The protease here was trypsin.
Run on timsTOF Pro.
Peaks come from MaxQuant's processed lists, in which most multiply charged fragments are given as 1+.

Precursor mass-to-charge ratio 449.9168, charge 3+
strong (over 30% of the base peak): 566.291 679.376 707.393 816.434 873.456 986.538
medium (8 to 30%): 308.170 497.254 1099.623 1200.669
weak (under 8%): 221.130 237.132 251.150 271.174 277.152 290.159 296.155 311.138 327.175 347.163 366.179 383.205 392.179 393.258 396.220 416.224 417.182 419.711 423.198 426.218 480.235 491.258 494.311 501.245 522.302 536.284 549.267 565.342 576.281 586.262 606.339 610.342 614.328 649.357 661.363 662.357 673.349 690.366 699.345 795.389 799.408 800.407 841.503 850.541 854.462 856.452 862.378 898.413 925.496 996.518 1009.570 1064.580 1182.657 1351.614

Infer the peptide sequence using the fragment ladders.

Precursor (3+) at m/z 449.9168: neutral mass 1346.729 Da.

For the y series, read from the C-terminus and start from water plus a proton (19.018):
y 566.291: +547.273 = a gap (residues unknown)
y 679.376: +113.085 = L/I
y 816.434: +137.058 = H
y 873.456: +57.022 = G
y 986.538: +113.082 = L/I
y 1099.623: +113.085 = L/I
y 1200.669: +101.046 = T
The whole peptide (MH+) lies 147.07 above the last y ion, matching F

From these steps alone: FTLLGHL[gap 547.273]. L = Leu or Ile.

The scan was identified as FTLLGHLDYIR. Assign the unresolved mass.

547.273 = DYIR (calculated 547.275)
Whole peptide: calculated 1346.735 Da, measured 1346.729.

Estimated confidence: high
Fragment matches: 221.13 (a2) | 251.15 (int HL) | 271.17 (y2-NH3) | 277.15 (int YI) | 308.17 (int LGH) | 366.18 (int HLD) | 392.18 (int LDY) | 423.20 (int GHLD) | 549.27 (y4-NH3) | 566.29 (y4) | 661.36 (y5-H2O) | 679.38 (y5) | 799.41 (y6-NH3) | 816.43 (y6) | 873.46 (y7) | 986.54 (y8) | 1099.62 (y9) | 1182.66 (y10-H2O) | 1200.67 (y10)